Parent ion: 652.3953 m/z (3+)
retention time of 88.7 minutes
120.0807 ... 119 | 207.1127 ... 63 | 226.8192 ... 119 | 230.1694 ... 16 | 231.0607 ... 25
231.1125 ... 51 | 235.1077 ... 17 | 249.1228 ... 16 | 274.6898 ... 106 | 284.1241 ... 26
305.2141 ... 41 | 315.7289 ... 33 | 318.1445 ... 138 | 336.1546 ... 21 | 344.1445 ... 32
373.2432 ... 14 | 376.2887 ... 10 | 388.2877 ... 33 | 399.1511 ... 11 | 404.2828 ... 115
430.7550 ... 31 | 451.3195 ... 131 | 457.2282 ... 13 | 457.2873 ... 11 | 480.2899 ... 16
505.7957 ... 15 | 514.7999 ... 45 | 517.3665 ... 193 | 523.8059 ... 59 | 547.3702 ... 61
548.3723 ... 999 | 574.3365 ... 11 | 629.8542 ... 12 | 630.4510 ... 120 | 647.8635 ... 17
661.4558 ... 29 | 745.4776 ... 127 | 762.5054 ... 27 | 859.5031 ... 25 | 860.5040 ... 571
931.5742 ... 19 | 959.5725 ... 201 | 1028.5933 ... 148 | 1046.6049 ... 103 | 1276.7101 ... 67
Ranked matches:
1. [TMTpro]-VLLDDVSFTIPK[TMTpro]: 0.99
Calculated mass: 1954.1636 Da
Error: +0.2 ppm
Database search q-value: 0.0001
Protein's organism: Bdellovibrio bacteriovorus
Precursor neutral mass: 1954.164 Da
Order taken from the database: none
Identified fragments: y1 (451.3195) | y2 (548.3723) | y2²⁺ (274.6898) | y3 (661.4558) | y4 (762.5054) | b1 (404.2828) | b2 (517.3665) | b3 (630.4510) | b4 (745.4776) | b5 (860.5040) | b6 (959.5725) | b7 (1046.6049) | y4-NH3²⁺ (373.2432) | b7-H2O (1028.5933) | b9-H2O (1276.7101) | a1 (376.2887) | a6 (931.5742) | SF-CO internal (207.1127) | DD internal (231.0607) | FT-H2O internal (231.1125) | SF internal (235.1077) | FT internal (249.1228) | SFT-H2O internal (318.1445) | SFT internal (336.1546) | LDD internal (344.1445) | LLDD internal (457.2282) | imm(F) (120.0807) | whole tag (305.2141)

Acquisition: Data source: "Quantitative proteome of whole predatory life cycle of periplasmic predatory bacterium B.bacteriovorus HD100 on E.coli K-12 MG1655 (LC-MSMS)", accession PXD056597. Organism of origin: Bdellovibrio bacteriovorus HD100. Sample details: strain: HD100 and K-12 MG1655; material: cell pellet; genotype: wild type; medium: Ca/HEPES buffer. Protein cleavage by trypsin. The experiment used Orbitrap Fusion Lumos as its mass spectrometer.